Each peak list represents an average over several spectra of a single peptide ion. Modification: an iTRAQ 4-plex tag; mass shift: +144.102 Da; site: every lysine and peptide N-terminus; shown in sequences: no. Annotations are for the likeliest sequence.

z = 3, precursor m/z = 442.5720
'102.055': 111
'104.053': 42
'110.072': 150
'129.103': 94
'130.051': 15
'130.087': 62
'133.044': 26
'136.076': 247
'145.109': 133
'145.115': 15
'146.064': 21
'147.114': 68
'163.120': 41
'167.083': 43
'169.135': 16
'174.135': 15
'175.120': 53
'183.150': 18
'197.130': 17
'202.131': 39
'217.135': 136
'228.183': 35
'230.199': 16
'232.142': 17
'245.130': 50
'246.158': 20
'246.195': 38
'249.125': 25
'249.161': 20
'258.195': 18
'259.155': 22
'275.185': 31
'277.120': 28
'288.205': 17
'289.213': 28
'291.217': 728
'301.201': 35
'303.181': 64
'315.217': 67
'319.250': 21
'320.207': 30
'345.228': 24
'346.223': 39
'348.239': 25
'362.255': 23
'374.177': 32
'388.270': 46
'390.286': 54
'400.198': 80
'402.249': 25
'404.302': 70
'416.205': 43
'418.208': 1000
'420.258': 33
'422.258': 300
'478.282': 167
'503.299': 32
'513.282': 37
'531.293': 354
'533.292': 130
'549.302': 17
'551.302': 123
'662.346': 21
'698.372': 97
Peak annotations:
291.22	y1 +K
422.26	y2 +M
551.30	y3 +E
698.37	y4 +F
202.13	b1 +G
303.18	b2 +T
418.21	b3 +D
531.29	b4 +I
533.29	y3-18
400.20	b3-18
513.28	b4-18
174.14	a1
275.19	a2
503.30	a4
217.14	int. PF-28
245.13	int. PF
249.13	int. FE-28
277.12	int. FE
374.18	int. PFE
102.06	immonium E
104.05	immonium M
145.11	tag ion
Best match: GTDIPFEMK
Confidence: 0.99
Modified residues: only the fixed ones
Formula: C54[13C]6H96N12[15N]2O17S
Explained intensity: 66%
Bond coverage: 8 of 8

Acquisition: The sample analysed here came from Plasmodium falciparum. Frag. method: HCD.